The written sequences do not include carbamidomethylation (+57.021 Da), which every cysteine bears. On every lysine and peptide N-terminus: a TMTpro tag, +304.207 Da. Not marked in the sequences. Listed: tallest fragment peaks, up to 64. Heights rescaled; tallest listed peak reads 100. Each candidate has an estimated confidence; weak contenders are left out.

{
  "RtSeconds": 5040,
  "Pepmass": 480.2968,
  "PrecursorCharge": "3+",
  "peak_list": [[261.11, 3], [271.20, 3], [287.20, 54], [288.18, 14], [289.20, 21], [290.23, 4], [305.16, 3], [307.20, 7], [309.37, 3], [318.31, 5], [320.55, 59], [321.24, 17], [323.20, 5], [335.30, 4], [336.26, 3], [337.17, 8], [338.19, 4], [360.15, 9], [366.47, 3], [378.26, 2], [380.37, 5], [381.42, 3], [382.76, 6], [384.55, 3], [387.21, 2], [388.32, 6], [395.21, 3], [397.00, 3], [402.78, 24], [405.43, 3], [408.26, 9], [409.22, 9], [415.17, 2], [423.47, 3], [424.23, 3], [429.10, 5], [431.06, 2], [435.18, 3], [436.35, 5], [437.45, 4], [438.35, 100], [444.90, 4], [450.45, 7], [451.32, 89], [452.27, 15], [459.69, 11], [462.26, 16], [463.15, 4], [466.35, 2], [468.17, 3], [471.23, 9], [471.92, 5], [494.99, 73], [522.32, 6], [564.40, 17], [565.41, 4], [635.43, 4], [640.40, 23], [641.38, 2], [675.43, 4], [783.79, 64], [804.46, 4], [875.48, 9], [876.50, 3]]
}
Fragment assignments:
m/z 382.76: y4^2
m/z 402.78: b5^2
m/z 438.35: b6^2
m/z 451.32: y1
m/z 452.27: y1 isotope
m/z 494.99: b7^2
m/z 564.40: y2
m/z 565.41: y2 isotope
m/z 635.43: y3
m/z 675.43: b4
m/z 804.46: b5
m/z 875.48: b6
m/z 876.50: b6 isotope
Possible identities:
  SSPVEALK (likely)
Neutral mass: 1437.869 Da

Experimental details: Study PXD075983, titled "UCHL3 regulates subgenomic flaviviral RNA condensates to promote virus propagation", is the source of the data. Species of origin: Homo sapiens. For digestion, trypsin was used. Acquisition: CID on Q Exactive HF. Low-resolution MS/MS; allow 0.5 m/z on fragment masses.